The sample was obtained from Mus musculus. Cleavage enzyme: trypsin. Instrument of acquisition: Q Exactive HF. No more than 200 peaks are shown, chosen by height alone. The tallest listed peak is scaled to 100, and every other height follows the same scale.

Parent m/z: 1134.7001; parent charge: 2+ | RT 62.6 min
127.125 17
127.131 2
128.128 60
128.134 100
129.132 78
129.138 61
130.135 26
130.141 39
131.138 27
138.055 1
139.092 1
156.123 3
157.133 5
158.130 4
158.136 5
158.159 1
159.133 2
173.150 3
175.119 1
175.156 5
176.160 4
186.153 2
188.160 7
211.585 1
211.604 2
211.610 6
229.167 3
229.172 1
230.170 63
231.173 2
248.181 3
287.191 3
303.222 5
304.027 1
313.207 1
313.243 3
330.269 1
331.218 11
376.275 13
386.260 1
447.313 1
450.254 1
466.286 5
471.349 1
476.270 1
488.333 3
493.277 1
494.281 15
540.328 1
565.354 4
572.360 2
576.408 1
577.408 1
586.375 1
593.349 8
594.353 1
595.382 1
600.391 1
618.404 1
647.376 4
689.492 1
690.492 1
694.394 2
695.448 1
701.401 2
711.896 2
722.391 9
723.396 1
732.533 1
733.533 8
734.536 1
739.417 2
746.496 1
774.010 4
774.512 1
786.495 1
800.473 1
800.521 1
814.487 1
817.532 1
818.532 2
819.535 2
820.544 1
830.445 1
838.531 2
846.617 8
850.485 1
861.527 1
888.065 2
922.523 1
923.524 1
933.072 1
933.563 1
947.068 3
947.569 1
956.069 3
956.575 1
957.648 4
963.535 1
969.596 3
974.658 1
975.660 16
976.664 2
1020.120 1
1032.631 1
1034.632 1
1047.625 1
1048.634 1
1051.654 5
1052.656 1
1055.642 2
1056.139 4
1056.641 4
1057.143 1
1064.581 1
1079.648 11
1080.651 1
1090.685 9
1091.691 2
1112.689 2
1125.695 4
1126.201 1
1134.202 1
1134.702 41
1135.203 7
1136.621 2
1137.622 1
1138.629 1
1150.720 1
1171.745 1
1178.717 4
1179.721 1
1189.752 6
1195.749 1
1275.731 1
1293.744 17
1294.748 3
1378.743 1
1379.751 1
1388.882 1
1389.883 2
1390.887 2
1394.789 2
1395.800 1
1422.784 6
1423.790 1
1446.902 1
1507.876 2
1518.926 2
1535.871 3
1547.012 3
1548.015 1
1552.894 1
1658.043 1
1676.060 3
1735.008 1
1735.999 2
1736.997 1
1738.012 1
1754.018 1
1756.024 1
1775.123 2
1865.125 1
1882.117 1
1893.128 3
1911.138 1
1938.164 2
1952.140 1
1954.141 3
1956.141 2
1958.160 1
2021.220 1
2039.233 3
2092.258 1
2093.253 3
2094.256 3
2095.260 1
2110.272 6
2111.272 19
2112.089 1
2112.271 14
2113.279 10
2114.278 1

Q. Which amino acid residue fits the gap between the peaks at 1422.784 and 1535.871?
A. Spacing 113.087 -> leucine or isoleucine (L/I), residue mass 113.084.

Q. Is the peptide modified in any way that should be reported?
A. Yes. Present: a TMT 6/10/11-plex tag on the N-terminus, a TMT 6/10/11-plex tag on K5, a TMT 6/10/11-plex tag on K10 and a TMT 6/10/11-plex tag on K11.

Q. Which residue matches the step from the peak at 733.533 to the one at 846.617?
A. It works out to 113.084, which fits leucine or isoleucine (L/I) (residue mass 113.084).

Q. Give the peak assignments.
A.
reporter ion: 128.134
reporter ion: 129.132
whole tag: 230.170
reporter ion: 129.138
reporter ion: 128.128
prec²⁺: 1134.702
reporter ion: 130.141
reporter ion: 131.138
reporter ion: 130.135
reporter ion: 127.125
b7: 1293.744
y4: 975.660
b2: 494.281
y1: 376.275
b1: 331.218
b5: 1079.648
y5: 1090.685
b4: 722.391
y3: 846.617
y2: 733.533
b3: 593.349
prec²⁺ 13C: 1135.203
y6: 1189.752
b8: 1422.784
a2: 466.286
a1: 303.222
a5: 1051.654
y7²⁺: 774.010
y4-H2O: 957.648
b6: 1178.717
a3: 565.354
prec-H2O²⁺: 1125.695
b7²⁺: 647.376
y10²⁺: 969.596
y7: 1547.012
b10²⁺: 947.068
y8: 1676.060
b9: 1535.871
b10: 1893.128
b7 13C: 1294.748
reporter ion: 127.131
a4: 694.394
y9: 1775.123
y8²⁺: 838.531
y9²⁺: 888.065
a8: 1394.789
K[TMT6plex]VD internal: 572.360
a9: 1507.876
whole tag 13C: 231.173
y5 13C: 1091.691
EK[TMT6plex]VD internal: 701.401
b8²⁺: 711.896
y4 13C: 976.664
b2-H2O: 476.270
a6: 1150.720
b6 13C: 1179.721
b5 13C: 1080.651
y6-H2O: 1171.745
LK[TMT6plex] internal: 471.349
a10: 1865.125
b8 13C: 1423.790
y7²⁺ 13C: 774.512
y2 13C: 734.536
y6²⁺: 595.382
b7-H2O: 1275.731
y6-H2O²⁺: 586.375
prec-H2O²⁺ 13C: 1126.201
b10²⁺ 13C: 947.569
b3 13C: 594.353
a5 13C: 1052.656
y8-H2O: 1658.043
y7 13C: 1548.015
b4 13C: 723.396
a8 13C: 1395.800
ELK[TMT6plex] internal: 600.391
b5²⁺: 540.328

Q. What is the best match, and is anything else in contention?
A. [TMT6plex]-TYVEK[TMT6plex]VDELK[TMT6plex]K[TMT6plex] [high]